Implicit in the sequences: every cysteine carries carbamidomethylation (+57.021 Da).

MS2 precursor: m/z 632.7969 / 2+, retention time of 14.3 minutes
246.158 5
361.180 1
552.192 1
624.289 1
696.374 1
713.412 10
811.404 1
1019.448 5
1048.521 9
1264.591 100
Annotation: 246.158 = y2+; 361.180 = y3+; 713.412 = y6+; 1048.521 = y9+; 552.192 = b5+; 1019.448 = b9+; 696.374 = y6-NH3+; 811.404 = y7-NH3+; 624.289 = p-NH3++; 1264.591 = p+
Sequence: TDGYDPVRDAR
Conf.: very likely, 90%
Other contenders: none found
Elemental formula: C52H81N17O20
Calculated monoisotopic mass: 1263.5844 Da
Matched intensity: 100%
Stretches of unproven order: T1-D2, G3-D5, P6-R8, A10-R11

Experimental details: Sample from Caulobacter vibrioides NA1000. Sample details: strain: NA1000; medium: PYE. Cleavage enzyme: trypsin. The peptides were measured on timsTOF Pro.